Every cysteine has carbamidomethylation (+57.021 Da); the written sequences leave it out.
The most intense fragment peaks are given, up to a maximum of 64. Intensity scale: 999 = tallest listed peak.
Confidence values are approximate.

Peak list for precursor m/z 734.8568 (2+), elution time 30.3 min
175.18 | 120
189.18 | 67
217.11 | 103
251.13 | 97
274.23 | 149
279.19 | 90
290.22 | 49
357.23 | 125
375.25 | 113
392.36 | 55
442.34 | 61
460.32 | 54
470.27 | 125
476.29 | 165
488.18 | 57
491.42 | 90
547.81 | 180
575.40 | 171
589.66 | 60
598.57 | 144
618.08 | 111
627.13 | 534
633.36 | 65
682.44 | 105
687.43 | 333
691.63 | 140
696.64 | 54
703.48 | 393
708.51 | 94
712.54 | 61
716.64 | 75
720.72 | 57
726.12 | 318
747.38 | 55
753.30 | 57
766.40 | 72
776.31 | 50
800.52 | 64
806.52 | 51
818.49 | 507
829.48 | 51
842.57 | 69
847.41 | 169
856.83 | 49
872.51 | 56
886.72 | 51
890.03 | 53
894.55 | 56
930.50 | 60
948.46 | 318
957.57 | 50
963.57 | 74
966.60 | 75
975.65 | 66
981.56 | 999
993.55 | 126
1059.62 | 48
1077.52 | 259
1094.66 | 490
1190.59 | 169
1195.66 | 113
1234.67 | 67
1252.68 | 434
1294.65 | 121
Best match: SEGTLYDKVWDR
Certainty: 99%
Chemical formula: C65H97N17O22; Theoretical neutral mass: 1467.6994 Da; Error: -0.2 ppm; Share of listed intensity explained: 73%; Backbone bonds with an ion: 11 of 11; Measured neutral mass: 1467.699 Da; Residues the ladder does not order: none
What each peak is:
175.18 | 120 y1
189.18 | 67 a2
217.11 | 103 b2
251.13 | 97 ?
274.23 | 149 b3
279.19 | 90 ?
290.22 | 49 y2
357.23 | 125 b4-H2O
375.25 | 113 b4
392.36 | 55 ?
442.34 | 61 ?
460.32 | 54 a5
470.27 | 125 b5-H2O
476.29 | 165 y3
488.18 | 57 ?
491.42 | 90 y7^2
547.81 | 180 y8^2
575.40 | 171 y4
589.66 | 60 ?
598.57 | 144 y9^2
618.08 | 111 y10-H2O^2
627.13 | 534 y10^2
633.36 | 65 b6-H2O
682.44 | 105 y11-H2O^2
687.43 | 333 ?
691.63 | 140 y11^2
696.64 | 54 ?
703.48 | 393 y5
708.51 | 94 ?
712.54 | 61 ?
716.64 | 75 ?
720.72 | 57 ?
726.12 | 318 precursor-H2O^2
747.38 | 55 ?
753.30 | 57 ?
766.40 | 72 b7
776.31 | 50 ?
800.52 | 64 y6-H2O
806.52 | 51 ?
818.49 | 507 y6
829.48 | 51 ?
842.57 | 69 ?
847.41 | 169 ?
856.83 | 49 ?
872.51 | 56 ?
886.72 | 51 ?
890.03 | 53 ?
894.55 | 56 b8
930.50 | 60 ?
948.46 | 318 ?
957.57 | 50 ?
963.57 | 74 y7-H2O
966.60 | 75 ?
975.65 | 66 b9-H2O
981.56 | 999 y7
993.55 | 126 b9
1059.62 | 48 ?
1077.52 | 259 y8-NH3
1094.66 | 490 y8
1190.59 | 169 ?
1195.66 | 113 y9
1234.67 | 67 y10-H2O
1252.68 | 434 y10
1294.65 | 121 b11

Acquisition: Sample details: run type: fraction series; organism: Candidatus Nanohaloarchaeum antarcticus with Halorubrum lacusprofundi (enrichment co-culture); material: cells (whole cell protein extract); extract: SDS-PAGE gel slice, in-gel trypsin digest; fraction: gel slice 52-95 kDa. Proteins were proteolysed with trypsin. Recorded on Orbitrap Fusion Lumos. MS2 resolution: low (0.5 m/z tolerance).